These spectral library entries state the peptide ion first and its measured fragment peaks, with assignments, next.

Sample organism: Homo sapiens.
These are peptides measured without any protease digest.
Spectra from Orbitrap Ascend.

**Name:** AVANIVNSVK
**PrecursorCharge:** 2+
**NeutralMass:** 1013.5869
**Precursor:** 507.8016
| m/z | intensité | attribution |
| :--- | :--- | :--- |
| 121.009 | 2 |  |
| 121.016 | 2 |  |
| 121.023 | 2 |  |
| 121.041 | 3 |  |
| 121.048 | 2 |  |
| 121.055 | 2 |  |
| 121.062 | 2 |  |
| 129.102 | 5 | y1-H2O |
| 130.086 | 3 | y1-NH3 |
| 135.034 | 2 |  |
| 136.076 | 3 |  |
| 141.102 | 2 |  |
| 143.118 | 45 | a2 |
| 147.113 | 3 | y1 |
| 159.113 | 6 | int. SV-CO |
| 169.061 | 2 |  |
| 171.113 | 11 | b2 |
| 186.088 | 5 | int. AN |
| 187.108 | 4 | int. SV |
| 200.140 | 2 |  |
| 234.145 | 4 |  |
| 239.154 | 3 |  |
| 242.150 | 3 | b3 |
| 283.141 | 2 |  |
| 285.156 | 2 | int. VAN |
| 299.172 | 4 | int. ANI |
| 311.172 | 2 |  |
| 313.722 | 2 |  |
| 333.214 | 3 | y3 |
| 350.136 | 2 |  |
| 353.219 | 2 |  |
| 356.193 | 2 | b4 |
| 398.241 | 2 | int. VANI |
| 411.223 | 5 |  |
| 418.266 | 2 |  |
| 424.255 | 2 |  |
| 428.146 | 2 |  |
| 447.257 | 11 | y4 |
| 469.278 | 3 | b5 |
| 545.341 | 2 |  |
| 546.325 | 34 | y5 |
| 582.331 | 3 |  |
| 616.379 | 3 |  |
| 626.437 | 6 |  |
| 659.410 | 15 | y6 |
| 696.356 | 5 |  |
| 697.360 | 10 |  |
| 755.456 | 2 |  |
| 756.422 | 3 | y7-NH3 |
| 773.452 | 36 | y7 |
| 773.537 | 2 |  |
| 784.504 | 2 |  |
| 827.469 | 4 | y8-NH3 |
| 828.395 | 21 |  |
| 831.468 | 2 |  |
| 844.490 | 100 | y8 |
| 855.457 | 3 |  |
| 858.527 | 4 |  |
| 886.502 | 2 |  |
| 897.428 | 2 |  |
| 914.432 | 3 |  |
| 915.433 | 35 |  |
| 1014.588 | 5 |  |
| 1014.655 | 6 |  |
$$$$
Confidence in the match: very high, 98%

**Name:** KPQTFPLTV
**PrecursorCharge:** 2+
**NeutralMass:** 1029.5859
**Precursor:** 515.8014
| m/z | intensité | attribution |
| :--- | :--- | :--- |
| 118.086 | 5 | y1 |
| 120.081 | 19 | immonium F |
| 129.102 | 18 |  |
| 130.087 | 6 |  |
| 132.102 | 9 |  |
| 133.086 | 6 |  |
| 135.034 | 8 |  |
| 136.076 | 17 |  |
| 157.134 | 5 |  |
| 165.055 | 5 |  |
| 166.086 | 4 |  |
| 173.129 | 23 |  |
| 182.082 | 11 |  |
| 183.149 | 8 | int. PL-CO |
| 185.166 | 10 |  |
| 187.144 | 5 |  |
| 201.123 | 15 | y2-H2O |
| 211.144 | 4 | int. PL |
| 213.160 | 4 |  |
| 219.134 | 62 | y2 |
| 226.120 | 6 | int. PQ |
| 244.166 | 8 |  |
| 254.136 | 6 |  |
| 266.045 | 7 |  |
| 312.191 | 8 | int. PLT |
| 375.229 | 9 |  |
| 393.251 | 5 |  |
| 409.761 | 8 |  |
| 411.261 | 5 | y4-H2O |
| 415.215 | 4 |  |
| 424.229 | 7 |  |
| 443.257 | 4 |  |
| 448.757 | 5 |  |
| 474.235 | 5 | int. PQTF |
| 499.273 | 15 |  |
| 507.297 | 7 |  |
| 557.343 | 4 |  |
| 584.320 | 7 | b5-H2O |
| 585.378 | 10 |  |
| 602.331 | 51 | b5 |
| 621.338 | 12 |  |
| 636.382 | 5 |  |
| 650.423 | 5 |  |
| 685.376 | 5 |  |
| 699.384 | 23 | b6 |
| 721.358 | 5 |  |
| 749.396 | 7 |  |
| 753.404 | 4 |  |
| 759.422 | 5 |  |
| 765.823 | 4 |  |
| 784.473 | 7 | a7 |
| 787.988 | 6 |  |
| 794.459 | 12 | b7-H2O |
| 812.467 | 100 | b7 |
| 813.092 | 4 |  |
| 818.520 | 6 |  |
| 846.454 | 49 |  |
| 877.425 | 5 |  |
| 895.505 | 9 | b8-H2O |
| 913.517 | 40 | b8 |
| 989.820 | 6 |  |
| 1012.487 | 11 |  |
| 1012.585 | 36 |  |
| 1031.572 | 12 |  |
$$$$
Confidence in the match: very high, 99%